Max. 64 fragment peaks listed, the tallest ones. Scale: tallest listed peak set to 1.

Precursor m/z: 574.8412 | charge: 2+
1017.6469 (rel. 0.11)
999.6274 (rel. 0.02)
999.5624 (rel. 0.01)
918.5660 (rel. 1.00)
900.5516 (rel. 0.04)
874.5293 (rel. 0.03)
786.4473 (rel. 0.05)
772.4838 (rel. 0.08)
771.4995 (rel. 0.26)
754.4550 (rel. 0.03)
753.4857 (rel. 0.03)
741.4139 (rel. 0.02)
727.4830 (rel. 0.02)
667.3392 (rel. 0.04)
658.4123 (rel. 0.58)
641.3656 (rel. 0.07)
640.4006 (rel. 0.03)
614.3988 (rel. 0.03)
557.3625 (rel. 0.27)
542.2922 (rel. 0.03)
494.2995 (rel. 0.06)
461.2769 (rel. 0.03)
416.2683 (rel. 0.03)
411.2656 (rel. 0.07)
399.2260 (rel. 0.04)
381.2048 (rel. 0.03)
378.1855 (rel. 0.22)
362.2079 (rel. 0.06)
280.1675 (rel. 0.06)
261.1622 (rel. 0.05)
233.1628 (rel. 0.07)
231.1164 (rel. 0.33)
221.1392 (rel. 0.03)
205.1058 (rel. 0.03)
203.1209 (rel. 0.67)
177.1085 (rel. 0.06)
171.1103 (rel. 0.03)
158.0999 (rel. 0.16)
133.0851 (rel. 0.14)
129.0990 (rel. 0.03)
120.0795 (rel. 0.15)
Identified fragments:
  120.0795 imm. F
  203.1209 a2+
  231.1164 b2+
  233.1628 internal FL-CO
  261.1622 internal FL
  362.2079 internal FLT
  378.1855 b3+
  399.2260 internal TPTV
  461.2769 internal VFLT
  557.3625 y5+
  640.4006 y6-H2O+
  658.4123 y6+
  753.4857 y7-H2O+
  771.4995 y7+
  900.5516 y8-H2O+
  918.5660 y8+
  999.6274 y9-H2O+
  1017.6469 y9+
Match: MVFLTPTVIK
Match confidence: 0.99
Modifications: none; Cleavages seen: 5 of 9; From protein: Leucine aminopeptidase (LOC101514457, A0A1S2Y1Q1); Order not shown by the fragments: P6-K10

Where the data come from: The sample was obtained from Cicer arietinum. The digest was prepared with trypsin. The mass spectrometer used for acquisition was TripleTOF 6600.